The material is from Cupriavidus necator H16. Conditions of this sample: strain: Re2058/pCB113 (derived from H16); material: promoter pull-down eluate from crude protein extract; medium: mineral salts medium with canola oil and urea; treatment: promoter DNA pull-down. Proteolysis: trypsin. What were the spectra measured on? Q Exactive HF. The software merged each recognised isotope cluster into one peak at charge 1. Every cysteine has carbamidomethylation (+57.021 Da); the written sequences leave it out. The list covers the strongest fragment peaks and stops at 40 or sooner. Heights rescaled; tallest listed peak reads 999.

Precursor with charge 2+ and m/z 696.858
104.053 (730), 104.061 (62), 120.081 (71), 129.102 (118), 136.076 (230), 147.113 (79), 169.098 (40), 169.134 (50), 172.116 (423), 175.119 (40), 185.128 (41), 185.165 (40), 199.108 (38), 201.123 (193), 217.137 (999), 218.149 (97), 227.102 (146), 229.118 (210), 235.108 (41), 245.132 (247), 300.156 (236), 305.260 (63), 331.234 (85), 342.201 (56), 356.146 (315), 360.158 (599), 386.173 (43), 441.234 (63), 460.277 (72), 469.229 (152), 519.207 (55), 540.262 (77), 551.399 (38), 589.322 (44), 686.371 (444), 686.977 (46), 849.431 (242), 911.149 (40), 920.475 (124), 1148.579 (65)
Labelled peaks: 104.053 -> immonium M, 129.102 -> y1-H2O, 136.076 -> immonium Y, 147.113 -> y1, 185.128 -> internal-LA, 199.108 -> internal-PE-CO, 201.123 -> y2-NH3, 217.137 -> a2, 218.149 -> y2, 227.102 -> internal-PE, 229.118 -> internal-LD, 235.108 -> internal-AY, 245.132 -> b2, 300.156 -> internal-DLA, 331.234 -> y3, 342.201 -> internal-LDL, 356.146 -> internal-PEE, 360.158 -> b3, 460.277 -> y4, 469.229 -> internal-PEEI, 519.207 -> internal-YPEE, 540.262 -> internal-PEEIA, 589.322 -> y5, 686.371 -> y6, 849.431 -> y7, 920.475 -> y8, 1148.579 -> y10
Ranking:
  MLDLAYPEEIAK [confident]
Modified residues: none
Chemical formula: C63H101N13O20S
Intensity explained: 85%
Backbone bonds with an ion: 10 of 11
From protein: DNA-directed RNA polymerase subunit beta (rpoB, Q0K606)
Residues: 1214-1225
Species: Cupriavidus necator